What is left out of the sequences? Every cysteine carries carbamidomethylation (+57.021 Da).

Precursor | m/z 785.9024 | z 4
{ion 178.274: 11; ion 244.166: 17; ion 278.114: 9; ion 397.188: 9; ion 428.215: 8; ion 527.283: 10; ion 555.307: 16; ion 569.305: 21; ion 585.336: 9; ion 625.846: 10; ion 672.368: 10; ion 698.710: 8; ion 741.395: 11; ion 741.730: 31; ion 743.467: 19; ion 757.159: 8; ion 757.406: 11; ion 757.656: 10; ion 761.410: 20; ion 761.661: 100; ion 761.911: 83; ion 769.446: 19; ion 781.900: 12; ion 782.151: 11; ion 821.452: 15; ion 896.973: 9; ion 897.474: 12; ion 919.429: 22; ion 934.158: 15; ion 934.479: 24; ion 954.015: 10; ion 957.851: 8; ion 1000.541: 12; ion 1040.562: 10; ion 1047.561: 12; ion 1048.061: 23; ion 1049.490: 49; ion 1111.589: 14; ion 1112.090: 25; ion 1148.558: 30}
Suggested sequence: TADSLRVLSGHLMQTRDLVQPDKPAS[Phospho]PK 55%; or something unlisted 45%
Neutral mass: 3139.580 Da
Ions assigned:
b20^2 M+1 1112.090
b19^2 M+1 1048.061
y8 919.429
b11^2 569.305
prec-H3PO4^4 761.410
y2 244.166
y8-H3PO4 821.452
b20^2 1111.589
y16-H3PO4^2 M+1 897.474
b10 1000.541
b19^2 1047.561
b20^3 741.395
b12^2 625.846
y16-H3PO4^2 896.973
b19^3 698.710

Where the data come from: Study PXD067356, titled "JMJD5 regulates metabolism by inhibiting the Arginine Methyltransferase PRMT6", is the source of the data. Organisms in this study: Homo sapiens and Mus musculus. Conditions of this sample: genotype: JMJD5 catalytically dead mutant. Digestion enzyme: trypsin. Spectra were acquired by HCD fragmentation; the instrument was Orbitrap Fusion Lumos.